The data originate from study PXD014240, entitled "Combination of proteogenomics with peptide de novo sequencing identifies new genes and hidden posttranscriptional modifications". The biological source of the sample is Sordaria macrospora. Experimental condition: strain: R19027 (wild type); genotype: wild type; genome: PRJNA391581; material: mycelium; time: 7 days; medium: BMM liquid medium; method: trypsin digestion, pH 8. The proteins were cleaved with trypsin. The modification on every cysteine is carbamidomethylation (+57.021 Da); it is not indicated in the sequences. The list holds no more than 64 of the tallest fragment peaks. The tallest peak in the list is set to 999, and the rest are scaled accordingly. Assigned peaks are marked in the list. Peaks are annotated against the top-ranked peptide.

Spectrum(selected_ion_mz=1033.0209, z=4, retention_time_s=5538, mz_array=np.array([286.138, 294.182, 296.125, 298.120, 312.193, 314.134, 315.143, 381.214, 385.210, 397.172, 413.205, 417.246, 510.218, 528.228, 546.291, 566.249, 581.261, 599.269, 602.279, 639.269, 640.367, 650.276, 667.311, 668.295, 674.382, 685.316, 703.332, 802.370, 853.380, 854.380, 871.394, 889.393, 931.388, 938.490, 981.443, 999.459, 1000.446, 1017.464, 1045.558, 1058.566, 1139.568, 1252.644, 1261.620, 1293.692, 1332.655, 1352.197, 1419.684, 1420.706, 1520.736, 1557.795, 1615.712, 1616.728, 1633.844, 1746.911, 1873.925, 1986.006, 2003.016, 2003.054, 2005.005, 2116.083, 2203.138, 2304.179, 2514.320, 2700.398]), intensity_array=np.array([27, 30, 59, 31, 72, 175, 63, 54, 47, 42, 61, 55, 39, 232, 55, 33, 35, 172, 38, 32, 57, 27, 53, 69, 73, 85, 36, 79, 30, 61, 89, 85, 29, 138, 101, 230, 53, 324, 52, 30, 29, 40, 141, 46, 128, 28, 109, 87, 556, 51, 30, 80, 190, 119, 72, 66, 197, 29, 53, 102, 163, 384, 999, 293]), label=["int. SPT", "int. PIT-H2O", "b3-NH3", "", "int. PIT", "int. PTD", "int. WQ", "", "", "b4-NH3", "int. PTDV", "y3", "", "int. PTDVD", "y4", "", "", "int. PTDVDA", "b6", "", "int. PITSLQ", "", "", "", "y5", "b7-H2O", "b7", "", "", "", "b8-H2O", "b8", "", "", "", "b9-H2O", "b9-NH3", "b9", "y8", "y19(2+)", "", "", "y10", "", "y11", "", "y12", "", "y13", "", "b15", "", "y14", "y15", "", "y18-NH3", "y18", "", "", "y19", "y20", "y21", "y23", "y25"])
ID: QSPTSTTWQPTDVDAPITSLQGALITSASEEEIKEIER
Certainty: 0.99
PTMs: none
Formula: C177H286N46O67
Monoisotopic mass: 4128.0386 Da
Bonds covered: 20 of 37
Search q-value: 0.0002
From protein: Uncharacterized protein (SMACR_01642, A0A8S9A276)
Location: 388-425
Precursor neutral mass: 4128.054 Da